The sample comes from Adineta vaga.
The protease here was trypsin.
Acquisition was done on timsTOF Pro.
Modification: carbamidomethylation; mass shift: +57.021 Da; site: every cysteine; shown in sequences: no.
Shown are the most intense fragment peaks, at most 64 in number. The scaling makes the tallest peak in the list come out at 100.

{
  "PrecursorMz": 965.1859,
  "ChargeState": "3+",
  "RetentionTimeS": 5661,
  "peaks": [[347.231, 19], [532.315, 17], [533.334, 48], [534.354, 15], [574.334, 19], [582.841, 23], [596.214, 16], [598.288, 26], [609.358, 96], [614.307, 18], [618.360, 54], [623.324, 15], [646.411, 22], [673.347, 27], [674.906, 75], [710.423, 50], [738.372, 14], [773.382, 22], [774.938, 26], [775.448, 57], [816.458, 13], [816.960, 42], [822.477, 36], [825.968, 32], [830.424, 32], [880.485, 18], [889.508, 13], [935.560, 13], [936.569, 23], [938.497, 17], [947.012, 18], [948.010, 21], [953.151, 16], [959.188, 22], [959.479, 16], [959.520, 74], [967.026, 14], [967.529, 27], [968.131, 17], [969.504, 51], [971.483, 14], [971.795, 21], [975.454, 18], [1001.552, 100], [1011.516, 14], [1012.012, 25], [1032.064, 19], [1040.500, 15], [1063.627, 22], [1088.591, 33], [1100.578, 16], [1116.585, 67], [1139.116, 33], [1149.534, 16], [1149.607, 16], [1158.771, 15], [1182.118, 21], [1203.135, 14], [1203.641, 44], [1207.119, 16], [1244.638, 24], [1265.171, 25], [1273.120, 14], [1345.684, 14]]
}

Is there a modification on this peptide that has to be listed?
No, nothing to report.

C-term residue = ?
The residue is lysine (K).

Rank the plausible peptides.
RPLIDQVIQTALAETQDPEEISVTVK (98%)

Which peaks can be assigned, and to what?
347.23 is y3, 532.32 is b9++, 533.33 is y5, 574.33 is b10-NH3++, 582.84 is b10++, 609.36 is b11-H2O++, 614.31 is y11-NH3++, 618.36 is b11++, 646.41 is y6, 673.35 is y12++, 674.91 is b12++, 710.42 is b13++, 773.38 is y14++, 774.94 is b14++, 775.45 is y7, 816.46 is b15-H2O++, 816.96 is b15-NH3++, 822.48 is b7, 880.49 is b16-H2O++, 889.51 is b16++, 935.56 is b8, 938.50 is b17-NH3++, 947.01 is b17++, 959.19 is precursor-H2O+++, 959.52 is precursor-NH3+++, 971.48 is y18-NH3++, 1001.55 is y9, 1063.63 is b9, 1116.59 is y10, 1244.64 is y11, 1265.17 is b23-H2O++, 1345.68 is y12

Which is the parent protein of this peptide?
Clathrin heavy chain (JYZ213_LOCUS30814, A0A815BPR2, Adineta steineri), residues 968 to 993 (other genes whose proteins hold it: 11).